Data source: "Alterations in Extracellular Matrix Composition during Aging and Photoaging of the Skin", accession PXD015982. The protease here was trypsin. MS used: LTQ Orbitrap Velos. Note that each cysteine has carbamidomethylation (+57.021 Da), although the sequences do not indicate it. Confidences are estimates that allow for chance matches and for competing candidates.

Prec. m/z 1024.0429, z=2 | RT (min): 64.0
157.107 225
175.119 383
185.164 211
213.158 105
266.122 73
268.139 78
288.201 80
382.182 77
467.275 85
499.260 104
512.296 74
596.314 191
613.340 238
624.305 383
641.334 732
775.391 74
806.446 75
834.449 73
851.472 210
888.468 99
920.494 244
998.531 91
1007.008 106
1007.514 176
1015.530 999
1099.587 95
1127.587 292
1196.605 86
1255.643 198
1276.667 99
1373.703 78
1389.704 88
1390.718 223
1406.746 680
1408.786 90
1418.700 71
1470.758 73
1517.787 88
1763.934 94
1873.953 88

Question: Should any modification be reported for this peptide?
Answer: None.

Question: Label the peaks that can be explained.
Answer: y1-H2O at 157.107 | y1 at 175.119 | b2-NH3 at 268.139 | y2 at 288.201 | b3-NH3 at 382.182 | y4-NH3 at 499.260 | b4 at 512.296 | a5 at 613.340 | b5-NH3 at 624.305 | b5 at 641.334 | b7-NH3 at 834.449 | b7 at 851.472 | y7 at 920.494 | b8 at 998.531 | precursor-NH3++ at 1015.530 | a9 at 1099.587 | b9 at 1127.587 | y9 at 1196.605 | b10 at 1255.643 | y11-NH3 at 1389.704 | a11 at 1390.718 | y11 at 1406.746 | b11 at 1418.700 | y12-H2O at 1517.787 | y15-NH3 at 1873.953

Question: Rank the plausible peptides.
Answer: {"RQNLEPLFEQYINNLR": "99%"}

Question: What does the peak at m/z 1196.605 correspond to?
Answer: Identity of m/z 1196.605: y9 - the last 9 residues (FEQYINNLR), charge 1+.